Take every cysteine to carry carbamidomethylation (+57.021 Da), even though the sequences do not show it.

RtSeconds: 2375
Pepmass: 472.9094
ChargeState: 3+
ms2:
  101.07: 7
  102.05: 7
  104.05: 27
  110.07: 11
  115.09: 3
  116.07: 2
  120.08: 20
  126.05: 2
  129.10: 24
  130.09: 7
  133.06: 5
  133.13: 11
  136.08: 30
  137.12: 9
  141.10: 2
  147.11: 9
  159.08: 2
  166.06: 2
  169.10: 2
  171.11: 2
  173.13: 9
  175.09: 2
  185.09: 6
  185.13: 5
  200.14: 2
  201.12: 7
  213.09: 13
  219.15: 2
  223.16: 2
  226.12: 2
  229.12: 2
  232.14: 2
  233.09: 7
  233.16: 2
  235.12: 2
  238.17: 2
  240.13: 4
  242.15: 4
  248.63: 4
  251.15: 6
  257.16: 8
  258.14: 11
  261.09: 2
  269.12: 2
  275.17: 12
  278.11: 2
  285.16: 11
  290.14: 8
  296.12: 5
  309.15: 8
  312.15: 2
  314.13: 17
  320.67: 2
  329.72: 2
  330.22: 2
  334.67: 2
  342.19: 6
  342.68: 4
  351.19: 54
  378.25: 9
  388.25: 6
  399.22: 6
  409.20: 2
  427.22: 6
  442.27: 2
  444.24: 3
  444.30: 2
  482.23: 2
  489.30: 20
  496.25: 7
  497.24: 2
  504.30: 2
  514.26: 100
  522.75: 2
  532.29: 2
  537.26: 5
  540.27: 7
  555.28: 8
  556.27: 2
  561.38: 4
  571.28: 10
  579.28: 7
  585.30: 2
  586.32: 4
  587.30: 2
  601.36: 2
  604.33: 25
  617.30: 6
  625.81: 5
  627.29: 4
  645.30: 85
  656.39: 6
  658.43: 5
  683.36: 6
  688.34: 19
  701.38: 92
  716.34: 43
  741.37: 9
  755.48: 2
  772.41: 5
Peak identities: 147.11: y1, 275.17: y2, 388.25: y3, 489.30: y4, 604.33: y5, 701.38: y6, 351.19: y6²⁺, 772.41: y7, 514.26: b4, 645.30: b5, 716.34: b6, 129.10: y1-H2O, 130.09: y1-NH3, 257.16: y2-H2O, 258.14: y2-NH3, 586.32: y5-H2O, 587.30: y5-NH3, 683.36: y6-H2O, 342.19: y6-H2O²⁺, 342.68: y6-NH3²⁺, 269.12: b2-NH3, 496.25: b4-H2O, 248.63: b4-H2O²⁺, 627.29: b5-H2O, 102.05: a1, 617.30: a5, 688.34: a6, 141.10: int. AP-CO, 169.10: int. AP, 185.09: int. PD-CO, 201.12: int. LD-CO, 213.09: int. PD, 229.12: int. LD, 242.15: int. LQ, 296.12: int. PDT-H2O, 314.13: int. PDT, 427.22: int. PDTL, 555.28: int. PDTLQ, 101.07: immonium Q, 104.05: immonium M
Peptide call: ERLDMAPDTLQK, 0.99
Calculated mass: 1415.7079 Da; Intensity explained: 70%; Protein: DIS3-like exonuclease 2 (DIS3L2, Q8IYB7); Location: 723-734; Organism: Homo sapiens

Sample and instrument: The analysed material came from Homo sapiens. Sample details: extract: whole proteome; method: triplex SILAC (light/medium/heavy), basic reversed-phase fractionation, Q Exactive; silac mix: light lenalidomide 1 uM, medium lenalidomide 10 uM, heavy DMSO; fraction: 14. The proteins underwent trypsin digestion. The spectra were recorded with HCD fragmentation.